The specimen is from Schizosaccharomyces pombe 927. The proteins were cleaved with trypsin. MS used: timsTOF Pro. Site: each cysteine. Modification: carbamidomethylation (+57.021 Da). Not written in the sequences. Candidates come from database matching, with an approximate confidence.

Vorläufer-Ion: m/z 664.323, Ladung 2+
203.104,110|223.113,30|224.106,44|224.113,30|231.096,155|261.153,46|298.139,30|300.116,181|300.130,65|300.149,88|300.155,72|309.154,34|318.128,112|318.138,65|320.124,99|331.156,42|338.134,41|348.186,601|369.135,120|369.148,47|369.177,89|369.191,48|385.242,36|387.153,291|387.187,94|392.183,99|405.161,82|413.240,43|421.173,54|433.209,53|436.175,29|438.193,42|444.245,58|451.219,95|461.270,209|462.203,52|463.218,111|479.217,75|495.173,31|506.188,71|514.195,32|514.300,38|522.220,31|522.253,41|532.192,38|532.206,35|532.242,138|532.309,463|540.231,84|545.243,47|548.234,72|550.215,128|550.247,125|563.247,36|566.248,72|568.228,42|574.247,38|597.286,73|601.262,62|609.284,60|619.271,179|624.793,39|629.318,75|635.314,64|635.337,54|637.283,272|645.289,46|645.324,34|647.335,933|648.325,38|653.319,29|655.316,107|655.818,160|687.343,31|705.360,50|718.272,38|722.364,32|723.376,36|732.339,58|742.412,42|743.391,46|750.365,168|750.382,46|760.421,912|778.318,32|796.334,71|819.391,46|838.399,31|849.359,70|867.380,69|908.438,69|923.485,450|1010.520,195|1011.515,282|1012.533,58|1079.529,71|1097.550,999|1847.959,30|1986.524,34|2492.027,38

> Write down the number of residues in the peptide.
12 residues.

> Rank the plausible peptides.
TESSYLDAISNK
Est. probability: 99%

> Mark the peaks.
a2 at 203.10, b2 at 231.10, y2 at 261.15, b3-H2O at 300.12, int(LDA) at 300.16, b3 at 318.13, int(SSY-H2O) at 320.12, y3-NH3 at 331.16, int(SSY) at 338.13, y3 at 348.19, b4-H2O at 387.15, int(DAIS) at 387.19, int(YLD) at 392.18, b4 at 405.16, int(LDAI) at 413.24, y4-NH3 at 444.25, int(SSYL) at 451.22, y4 at 461.27, int(YLDA) at 463.22, int(SYLD) at 479.22, y5-H2O at 514.30, y5 at 532.31, a5 at 540.23, b5-H2O at 550.22, b5 at 568.23, y6-H2O at 629.32, y6 at 647.34, p-H2O^2 at 655.32, p-NH3^2 at 655.82, y7-H2O at 742.41, y7-NH3 at 743.39, y7 at 760.42, b7-H2O at 778.32, b7 at 796.33, b8-H2O at 849.36, b8 at 867.38, y8 at 923.49, y9 at 1010.52, y10-H2O at 1079.53, y10 at 1097.55

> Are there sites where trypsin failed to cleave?
There are none.

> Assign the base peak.
m/z 1097.550 corresponds to y10, i.e. the last 10 residues (SSYLDAISNK), charge 1+.

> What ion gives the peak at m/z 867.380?
m/z 867.380 is labelled b8, which refers to the first 8 residues (TESSYLDA), charge 1+.

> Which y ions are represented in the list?
y2, y3, y4, y5, y6, y7, y8, y9 and y10.